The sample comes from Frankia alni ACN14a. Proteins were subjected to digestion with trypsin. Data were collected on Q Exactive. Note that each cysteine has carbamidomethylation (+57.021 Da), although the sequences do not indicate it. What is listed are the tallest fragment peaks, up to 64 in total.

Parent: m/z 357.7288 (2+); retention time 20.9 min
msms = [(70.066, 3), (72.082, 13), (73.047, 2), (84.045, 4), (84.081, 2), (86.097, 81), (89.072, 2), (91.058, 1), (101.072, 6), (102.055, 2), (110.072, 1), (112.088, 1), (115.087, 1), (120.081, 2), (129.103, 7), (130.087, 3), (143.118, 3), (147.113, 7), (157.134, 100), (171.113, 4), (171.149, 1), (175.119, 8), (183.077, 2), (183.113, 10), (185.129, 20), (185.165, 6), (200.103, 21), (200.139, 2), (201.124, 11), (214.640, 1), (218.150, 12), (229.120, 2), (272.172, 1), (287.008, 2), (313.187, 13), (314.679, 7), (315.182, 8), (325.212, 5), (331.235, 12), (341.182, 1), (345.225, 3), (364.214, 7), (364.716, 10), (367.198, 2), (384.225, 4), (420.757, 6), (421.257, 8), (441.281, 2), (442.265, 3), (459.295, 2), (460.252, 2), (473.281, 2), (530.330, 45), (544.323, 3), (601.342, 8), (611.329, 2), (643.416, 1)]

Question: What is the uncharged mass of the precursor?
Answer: That works out to 713.443 Da: (m/z − 1.00728) × 2.

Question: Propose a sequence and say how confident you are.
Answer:
* AIAQLAK	0.99

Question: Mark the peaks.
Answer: 147.113 (y1); 218.150 (y2); 331.235 (y3); 459.295 (y4); 530.330 (y5); 643.416 (y6); 185.129 (b2); 384.225 (b4); 129.103 (y1-H2O); 130.087 (y1-NH3); 200.139 (y2-H2O); 201.124 (y2-NH3); 441.281 (y4-H2O); 442.265 (y4-NH3); 367.198 (b4-NH3); 157.134 (a2); 200.103 (internal AQ); 313.187 (internal IAQ); 84.045 (imm Q-NH3); 84.081 (imm K-NH3); 86.097 (imm L/I); 101.072 (imm Q)

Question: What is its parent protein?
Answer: Malate dehydrogenase (mdh, Q0RE66), residues 164 to 170.

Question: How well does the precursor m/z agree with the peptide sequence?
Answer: Expected m/z 357.7291; deviation -0.7 ppm.

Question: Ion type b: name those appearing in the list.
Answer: b2 and b4.

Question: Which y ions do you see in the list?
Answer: y1, y2, y3, y4, y5 and y6.